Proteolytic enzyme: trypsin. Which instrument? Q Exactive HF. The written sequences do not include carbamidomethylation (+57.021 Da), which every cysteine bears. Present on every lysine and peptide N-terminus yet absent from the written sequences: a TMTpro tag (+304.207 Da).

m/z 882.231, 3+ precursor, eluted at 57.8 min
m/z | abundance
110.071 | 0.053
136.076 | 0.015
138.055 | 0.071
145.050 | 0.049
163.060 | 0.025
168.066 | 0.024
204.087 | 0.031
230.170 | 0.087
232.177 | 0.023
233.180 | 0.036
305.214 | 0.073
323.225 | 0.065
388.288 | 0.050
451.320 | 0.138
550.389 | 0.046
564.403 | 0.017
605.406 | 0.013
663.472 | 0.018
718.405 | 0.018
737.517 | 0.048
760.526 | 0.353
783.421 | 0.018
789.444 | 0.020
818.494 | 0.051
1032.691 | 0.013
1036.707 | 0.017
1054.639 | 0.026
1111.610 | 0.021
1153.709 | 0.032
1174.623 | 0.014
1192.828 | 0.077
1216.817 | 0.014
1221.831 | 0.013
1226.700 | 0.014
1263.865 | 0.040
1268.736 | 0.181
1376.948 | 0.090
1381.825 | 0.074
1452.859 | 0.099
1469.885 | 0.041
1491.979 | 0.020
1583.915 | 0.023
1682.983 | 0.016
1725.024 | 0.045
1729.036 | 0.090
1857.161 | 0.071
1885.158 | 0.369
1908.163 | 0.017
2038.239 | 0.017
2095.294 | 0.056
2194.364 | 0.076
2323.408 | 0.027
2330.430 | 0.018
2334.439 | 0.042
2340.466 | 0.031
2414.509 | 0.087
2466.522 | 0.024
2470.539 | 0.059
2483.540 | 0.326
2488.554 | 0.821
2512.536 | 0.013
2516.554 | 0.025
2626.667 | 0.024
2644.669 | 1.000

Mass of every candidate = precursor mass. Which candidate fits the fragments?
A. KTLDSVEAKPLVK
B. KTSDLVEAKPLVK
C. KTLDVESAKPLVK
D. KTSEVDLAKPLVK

Answer: D, KTSEVDLAKPLVK.

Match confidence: 0.99
Peak labels:
305.214 → intact tag
451.320 → y1
550.389 → y2
663.472 → y3
737.517 → b1
760.526 → y4
1054.639 → b4
1153.709 → b5
1192.828 → y5
1263.865 → y6
1268.736 → b6
1376.948 → y7
1381.825 → b7
1452.859 → b8
1491.979 → y8
1857.161 → a9
1885.158 → b9
1908.163 → y12
2095.294 → b11
2194.364 → b12
2644.669 → prec